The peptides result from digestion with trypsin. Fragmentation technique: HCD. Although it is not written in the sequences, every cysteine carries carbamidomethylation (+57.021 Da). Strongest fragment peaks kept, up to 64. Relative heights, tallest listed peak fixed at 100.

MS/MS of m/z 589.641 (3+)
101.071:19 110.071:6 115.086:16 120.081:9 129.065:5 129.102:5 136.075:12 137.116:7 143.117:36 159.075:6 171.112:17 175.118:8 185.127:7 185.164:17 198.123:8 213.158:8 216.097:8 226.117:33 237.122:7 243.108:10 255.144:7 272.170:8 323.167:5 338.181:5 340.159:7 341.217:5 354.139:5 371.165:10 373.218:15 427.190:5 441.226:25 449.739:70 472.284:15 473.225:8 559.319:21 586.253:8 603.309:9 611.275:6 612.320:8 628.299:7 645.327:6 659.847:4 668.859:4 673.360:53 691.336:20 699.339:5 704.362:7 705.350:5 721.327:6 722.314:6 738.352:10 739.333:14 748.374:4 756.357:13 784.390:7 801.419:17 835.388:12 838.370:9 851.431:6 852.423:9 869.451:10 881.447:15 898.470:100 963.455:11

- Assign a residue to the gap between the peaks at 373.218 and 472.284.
  Gap 99.066: valine (V), residue mass 99.068.

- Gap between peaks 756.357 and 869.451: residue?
  The peaks are 113.094 apart, matching leucine or isoleucine (L/I) with residue mass 113.084.

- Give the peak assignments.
  175.12 -> y1 +R; 272.17 -> y2 +P; 373.22 -> y3 +T; 472.28 -> y4 +V; 559.32 -> y5 +S; 673.36 -> y6 +N; 801.42 -> y7 +Q; 898.47 -> y8 +P; 449.74 -> y8 2+; 171.11 -> b2 +GL; 628.30 -> b6; 756.36 -> b7 +Q; 869.45 -> b8 +I; 255.14 -> y2-NH3; 784.39 -> y7-NH3; 881.45 -> y8-NH3; 441.23 -> y8-NH3 2+; 611.28 -> b6-NH3; 738.35 -> b7-H2O; 739.33 -> b7-NH3; 851.43 -> b8-H2O; 852.42 -> b8-NH3; 143.12 -> a2; 198.12 -> int(PQ-CO); 216.10 -> int(SQ); 226.12 -> int(PQ); 243.11 -> int(QN); 340.16 -> int(PQN); 371.17 -> int(QNQ); 427.19 -> int(PQNS); 101.07 -> imm Q

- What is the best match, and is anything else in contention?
  1) GLSQNQQIPQNSVTPR - 99%

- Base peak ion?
  The signal at m/z 898.470 corresponds to y8, namely the last 8 residues (PQNSVTPR), charge 1+.

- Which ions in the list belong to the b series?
  b2, b6, b7 and b8.